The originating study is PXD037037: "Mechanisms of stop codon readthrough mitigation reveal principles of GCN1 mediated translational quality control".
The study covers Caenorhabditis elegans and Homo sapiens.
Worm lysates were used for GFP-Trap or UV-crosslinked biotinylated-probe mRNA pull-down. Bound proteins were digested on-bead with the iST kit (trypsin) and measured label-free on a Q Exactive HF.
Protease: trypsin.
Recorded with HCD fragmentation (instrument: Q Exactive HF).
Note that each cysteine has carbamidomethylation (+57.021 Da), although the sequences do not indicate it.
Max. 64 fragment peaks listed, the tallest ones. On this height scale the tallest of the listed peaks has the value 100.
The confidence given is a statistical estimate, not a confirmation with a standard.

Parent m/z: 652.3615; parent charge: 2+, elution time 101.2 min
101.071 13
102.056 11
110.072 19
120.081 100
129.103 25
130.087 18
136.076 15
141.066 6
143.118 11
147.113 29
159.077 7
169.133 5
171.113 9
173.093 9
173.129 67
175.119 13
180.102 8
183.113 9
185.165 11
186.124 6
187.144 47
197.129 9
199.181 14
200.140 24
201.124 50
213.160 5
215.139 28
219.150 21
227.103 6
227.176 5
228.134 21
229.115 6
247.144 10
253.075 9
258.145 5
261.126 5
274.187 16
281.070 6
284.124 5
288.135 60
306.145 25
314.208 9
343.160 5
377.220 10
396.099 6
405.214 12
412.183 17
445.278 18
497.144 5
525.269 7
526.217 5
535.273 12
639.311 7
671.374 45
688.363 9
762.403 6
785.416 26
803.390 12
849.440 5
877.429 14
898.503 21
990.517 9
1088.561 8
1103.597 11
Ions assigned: 147.113 y1 | 535.273 y5 | 762.403 y7 | 877.429 y8 | 990.517 y9 | 1103.597 y10 | 201.124 b2 | 314.208 b3 | 129.103 y1-H2O | 130.087 y1-NH3 | 183.113 b2-H2O | 173.129 a2 | 343.160 int. LDN | 102.056 E immonium
Leading candidate: TVLLDNISEATK (confidence 0.99)
Mods: none
Formula: C56H98N14O21
Monoisotopic mass: 1302.7031 Da
Precursor error: +4.1 ppm
Bond coverage: 6 of 11
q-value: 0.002
Organism: Caenorhabditis elegans
Precursor neutral mass: 1302.708 Da